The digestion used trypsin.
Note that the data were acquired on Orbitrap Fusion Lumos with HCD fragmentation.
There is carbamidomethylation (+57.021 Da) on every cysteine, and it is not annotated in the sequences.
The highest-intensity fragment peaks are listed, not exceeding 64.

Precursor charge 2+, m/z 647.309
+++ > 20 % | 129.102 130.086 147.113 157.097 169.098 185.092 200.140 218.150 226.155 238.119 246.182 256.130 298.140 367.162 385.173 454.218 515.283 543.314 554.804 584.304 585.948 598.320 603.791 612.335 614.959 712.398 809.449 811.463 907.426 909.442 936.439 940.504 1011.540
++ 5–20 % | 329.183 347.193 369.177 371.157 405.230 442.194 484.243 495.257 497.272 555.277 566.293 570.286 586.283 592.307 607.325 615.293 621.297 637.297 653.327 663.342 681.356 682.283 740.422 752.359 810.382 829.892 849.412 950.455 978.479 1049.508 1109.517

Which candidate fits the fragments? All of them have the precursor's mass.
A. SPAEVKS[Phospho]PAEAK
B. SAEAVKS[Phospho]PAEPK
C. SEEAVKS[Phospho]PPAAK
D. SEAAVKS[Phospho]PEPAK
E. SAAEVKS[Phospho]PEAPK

The peptide is SPAEVKS[Phospho]PAEAK (A). Matched fragment ions of the b and y series: 14 for A, 2 for B, 3 for C, 3 for D and 2 for E.

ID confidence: 99%
Interpreted peaks: 129.102 = y1-H2O | 130.086 = y1-NH3 | 147.113 = y1 | 157.097 = a2 | 169.098 = int(PA) | 185.092 = b2 | 200.140 = y2-H2O | 218.150 = y2 | 238.119 = b3-H2O | 256.130 = b3 | 298.140 = int(PAE) | 329.183 = y3-H2O | 347.193 = y3 | 367.162 = b4-H2O | 369.177 = int(PAEA) | 385.173 = b4 | 484.243 = b5 | 497.272 = y5-H2O | 515.283 = y5 | 554.804 = y11-H3PO4 2+ | 584.304 = y6-H3PO4 | 598.320 = prec-H3PO4 2+ | 603.791 = y11 2+ | 612.335 = b6 | 681.356 = b7-H3PO4 | 682.283 = y6 | 712.398 = y7-H3PO4 | 810.382 = y7 | 811.463 = y8-H3PO4 | 909.442 = y8 | 940.504 = y9-H3PO4 | 978.479 = b10-H3PO4 | 1011.540 = y10-H3PO4 | 1109.517 = y10